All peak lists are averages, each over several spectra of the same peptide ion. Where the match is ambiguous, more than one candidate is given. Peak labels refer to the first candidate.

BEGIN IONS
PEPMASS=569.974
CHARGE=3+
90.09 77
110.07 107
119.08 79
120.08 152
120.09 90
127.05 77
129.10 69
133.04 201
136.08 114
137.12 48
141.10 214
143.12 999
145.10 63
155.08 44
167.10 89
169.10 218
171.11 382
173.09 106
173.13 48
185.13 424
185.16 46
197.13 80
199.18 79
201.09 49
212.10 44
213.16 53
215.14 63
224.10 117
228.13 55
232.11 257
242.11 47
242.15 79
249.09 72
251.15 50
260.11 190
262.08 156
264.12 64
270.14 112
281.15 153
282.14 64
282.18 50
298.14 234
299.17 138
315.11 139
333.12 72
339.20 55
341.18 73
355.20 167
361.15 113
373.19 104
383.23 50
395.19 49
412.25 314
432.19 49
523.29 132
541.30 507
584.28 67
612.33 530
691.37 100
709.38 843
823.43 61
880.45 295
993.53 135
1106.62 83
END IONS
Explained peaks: y1 +R[+10.0083] (185.13), y2 +N (299.17), y3 +I (412.25), y4 +E (541.30), y5 +A (612.33), y6 +P (709.38), y6++ (355.20), y7 +N (823.43), y8 +G (880.45), y9 +L (993.53), y10 +L (1106.62), b2 +GI (171.11), b3 +A (242.15), y2-NH3 (282.14), y4-H2O (523.29), b6-H2O (584.28), a2 (143.12), internal PA-CO (141.10), internal AT-CO (145.10), internal AT-H2O (155.08), internal PA (169.10), internal AT (173.09), internal VL-CO (185.16), internal AE (201.09), internal NP (212.10), internal VL (213.16), internal IN (228.13), internal C[+57.0215]V-CO (232.11), internal C[+57.0215]V (260.11), internal TC[+57.0215] (262.08), internal PAE (298.14), internal ATC[+57.0215]-H2O (315.11), internal ATC[+57.0215] (333.12), internal TC[+57.0215]V (361.15), internal C[+57.0215]VL (373.19), internal ATC[+57.0215]V (432.19), C(cam) immonium (133.04)
ID: GIATC[+57.0215]VLLGNPAEINR[+10.0083]
Chance of being right: 0.99
Modifications: carbamidomethylation on C5 and a heavy SILAC label on R16
Molecular formula: C66[13C]6H124N18[15N]4O23S
Intensity explained: 78%
Residues the ladder does not order: G1-I2, T4-V6

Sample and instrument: Sample organism: Escherichia coli. The peptide ions were fragmented by HCD.